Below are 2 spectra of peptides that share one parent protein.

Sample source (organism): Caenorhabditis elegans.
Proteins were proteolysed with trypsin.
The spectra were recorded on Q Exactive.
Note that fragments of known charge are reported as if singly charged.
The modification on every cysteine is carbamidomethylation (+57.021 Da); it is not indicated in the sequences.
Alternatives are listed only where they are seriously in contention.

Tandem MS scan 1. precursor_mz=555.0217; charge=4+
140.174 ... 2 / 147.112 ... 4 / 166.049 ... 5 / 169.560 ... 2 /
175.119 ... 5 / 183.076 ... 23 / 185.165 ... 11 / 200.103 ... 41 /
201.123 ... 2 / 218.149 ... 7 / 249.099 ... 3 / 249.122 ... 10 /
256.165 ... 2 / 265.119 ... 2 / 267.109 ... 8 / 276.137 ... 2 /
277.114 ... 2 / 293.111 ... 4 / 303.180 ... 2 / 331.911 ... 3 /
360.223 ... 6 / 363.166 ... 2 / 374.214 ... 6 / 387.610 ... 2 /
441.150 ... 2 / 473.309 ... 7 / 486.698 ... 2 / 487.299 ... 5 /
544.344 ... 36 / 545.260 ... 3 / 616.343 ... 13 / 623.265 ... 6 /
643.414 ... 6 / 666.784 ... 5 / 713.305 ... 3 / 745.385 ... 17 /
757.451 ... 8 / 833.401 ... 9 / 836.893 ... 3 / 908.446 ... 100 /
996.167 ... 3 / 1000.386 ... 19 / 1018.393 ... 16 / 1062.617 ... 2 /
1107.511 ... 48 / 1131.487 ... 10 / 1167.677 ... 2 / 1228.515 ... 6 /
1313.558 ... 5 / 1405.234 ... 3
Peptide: EHQEHNNELNSQNVALAAAK
Match probability: 99%
Peak identities: 544.34 -> y6, 1000.39 -> b8-H2O, 1018.39 -> b8, 1131.49 -> b9, 267.11 -> b2, 757.45 -> y8, 473.31 -> y5, 218.15 -> y2, 643.41 -> y7, 360.22 -> y4, 623.27 -> b10^2+, 666.78 -> b11^2+, 147.11 -> y1, 249.10 -> b2-H2O, 201.12 -> y2-NH3, 256.17 -> internal ALA

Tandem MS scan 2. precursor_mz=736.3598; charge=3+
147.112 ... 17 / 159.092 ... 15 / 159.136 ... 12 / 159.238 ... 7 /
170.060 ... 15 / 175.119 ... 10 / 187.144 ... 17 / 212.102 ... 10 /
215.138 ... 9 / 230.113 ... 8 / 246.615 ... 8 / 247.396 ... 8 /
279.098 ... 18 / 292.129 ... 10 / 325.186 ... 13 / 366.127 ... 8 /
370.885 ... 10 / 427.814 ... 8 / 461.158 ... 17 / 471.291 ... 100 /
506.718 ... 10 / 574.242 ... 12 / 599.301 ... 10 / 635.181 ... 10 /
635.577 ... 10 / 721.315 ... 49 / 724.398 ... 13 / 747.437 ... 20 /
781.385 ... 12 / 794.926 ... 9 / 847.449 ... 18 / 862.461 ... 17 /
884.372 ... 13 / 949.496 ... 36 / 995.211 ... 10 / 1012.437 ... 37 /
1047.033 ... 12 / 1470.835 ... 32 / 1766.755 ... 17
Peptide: CYHIFYQVFSDYLPNLK
Match probability: 99%
Peak identities: 471.29 -> y4, 721.32 -> b5, 1012.44 -> b7, 949.50 -> y8, 747.44 -> y6, 279.10 -> internal DY, 147.11 -> y1, 461.16 -> b3, 862.46 -> y7, 325.19 -> internal LPN, 884.37 -> b6, 574.24 -> b4, 506.72 -> b7^2+, 212.10 -> internal PN, 292.13 -> internal YQ, 366.13 -> internal SDY

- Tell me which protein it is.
  Myosin-2 (myo-2, P12845).